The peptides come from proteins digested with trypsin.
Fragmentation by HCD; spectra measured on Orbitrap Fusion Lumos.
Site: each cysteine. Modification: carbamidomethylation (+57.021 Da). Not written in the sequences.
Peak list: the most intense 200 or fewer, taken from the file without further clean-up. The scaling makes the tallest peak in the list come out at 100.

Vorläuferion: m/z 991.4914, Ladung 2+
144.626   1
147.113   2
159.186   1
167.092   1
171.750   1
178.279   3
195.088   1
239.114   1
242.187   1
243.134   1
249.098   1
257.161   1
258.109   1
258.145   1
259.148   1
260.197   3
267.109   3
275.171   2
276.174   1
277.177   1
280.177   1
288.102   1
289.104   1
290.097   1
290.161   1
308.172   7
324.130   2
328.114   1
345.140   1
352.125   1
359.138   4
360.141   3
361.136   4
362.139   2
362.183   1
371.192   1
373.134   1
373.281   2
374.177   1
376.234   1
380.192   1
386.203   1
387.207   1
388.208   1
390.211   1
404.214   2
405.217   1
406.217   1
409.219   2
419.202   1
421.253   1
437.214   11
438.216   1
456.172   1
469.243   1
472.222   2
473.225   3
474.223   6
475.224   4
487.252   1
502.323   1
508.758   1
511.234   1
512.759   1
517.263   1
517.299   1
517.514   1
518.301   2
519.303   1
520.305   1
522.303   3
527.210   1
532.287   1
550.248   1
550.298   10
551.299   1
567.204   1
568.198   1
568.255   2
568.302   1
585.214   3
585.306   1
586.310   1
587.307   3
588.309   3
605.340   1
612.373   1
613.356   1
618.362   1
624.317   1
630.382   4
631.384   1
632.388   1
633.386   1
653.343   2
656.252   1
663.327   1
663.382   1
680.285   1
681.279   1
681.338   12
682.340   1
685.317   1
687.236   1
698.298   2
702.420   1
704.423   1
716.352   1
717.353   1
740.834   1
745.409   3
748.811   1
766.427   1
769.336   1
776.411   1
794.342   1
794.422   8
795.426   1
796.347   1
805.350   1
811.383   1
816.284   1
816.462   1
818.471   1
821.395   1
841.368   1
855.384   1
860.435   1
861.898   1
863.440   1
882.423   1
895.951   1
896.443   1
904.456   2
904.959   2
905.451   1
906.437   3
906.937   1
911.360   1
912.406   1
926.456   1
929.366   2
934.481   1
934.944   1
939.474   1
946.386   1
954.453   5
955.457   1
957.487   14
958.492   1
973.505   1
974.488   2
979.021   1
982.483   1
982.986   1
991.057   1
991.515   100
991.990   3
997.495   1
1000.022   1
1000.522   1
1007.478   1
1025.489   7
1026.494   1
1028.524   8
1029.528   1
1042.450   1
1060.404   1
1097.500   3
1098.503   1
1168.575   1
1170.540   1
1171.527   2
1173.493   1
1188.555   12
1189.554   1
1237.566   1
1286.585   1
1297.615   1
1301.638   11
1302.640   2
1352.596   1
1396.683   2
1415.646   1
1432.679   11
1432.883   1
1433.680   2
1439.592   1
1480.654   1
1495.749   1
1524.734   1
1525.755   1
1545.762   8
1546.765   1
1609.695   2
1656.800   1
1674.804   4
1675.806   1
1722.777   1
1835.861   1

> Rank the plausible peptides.
LGHELMLCAPDDQELLK, very strong

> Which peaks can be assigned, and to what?
147.113 y1; 167.092 int(GH-CO); 195.088 int(GH); 239.114 int(HE-CO); 242.187 y2-H2O; 243.134 int(EL); 249.098 int(HE-H2O); 258.109 int(QE); 260.197 y2; 267.109 int(HE); 280.177 a3; 290.161 b3-H2O; 308.172 b3; 324.130 int(GHE); 328.114 int(PDD); 362.183 int(HEL-H2O); 371.192 int(QEL); 373.134 int(DQE); 373.281 y3; 374.177 int(ELM); 380.192 int(HEL); 409.219 a4; 419.202 b4-H2O; 437.214 b4; 438.216 b4 M+1; 456.172 int(PDDQ); 502.323 y4; 511.234 int(HELM); 522.303 a5; 532.287 b5-H2O; 550.298 b5; 551.299 b5 M+1; 585.214 int(PDDQE); 612.373 y5-H2O; 613.356 y5-NH3; 630.382 y5; 631.384 y5 M+1; 632.388 y5 M+2; 653.343 a6; 663.327 b6-H2O; 681.338 b6; 682.340 b6 M+1; 698.298 int(PDDQEL); 740.834 b13++; 745.409 y6; 766.427 a7; 776.411 b7-H2O; 794.422 b7; 795.426 b7 M+1; 796.347 b14-H2O++; 805.350 b14++; 860.435 y7; 861.898 b15++; 906.437 y15++; 906.937 y15++ M+1; 926.456 a8; 934.944 y16++; 939.474 y8-H2O; 954.453 b8; 955.457 b8 M+1; 957.487 y8; 958.492 y8 M+1; 982.483 p-H2O++; 982.986 p-H2O++ M+1; 997.495 a9; 1007.478 b9-H2O; 1025.489 b9; 1026.494 b9 M+1; 1028.524 y9; 1029.528 y9 M+1; 1170.540 y10-H2O; 1171.527 y10-NH3; 1188.555 y10; 1189.554 y10 M+1; 1237.566 b11; 1301.638 y11; 1302.640 y11 M+1; 1352.596 b12; 1415.646 y12-NH3; 1432.679 y12; 1433.680 y12 M+1; 1480.654 b13; 1545.762 y13; 1546.765 y13 M+1; 1609.695 b14; 1656.800 y14-H2O; 1674.804 y14; 1675.806 y14 M+1; 1722.777 b15; 1835.861 b16
Probable co-eluting peptide: TVTNAVVTVPAYFNDSQR [z=2] - 390.211 y3; 487.252 b5; 1097.500 y9; 1297.615 y11; 1396.683 y12; 1495.749 y13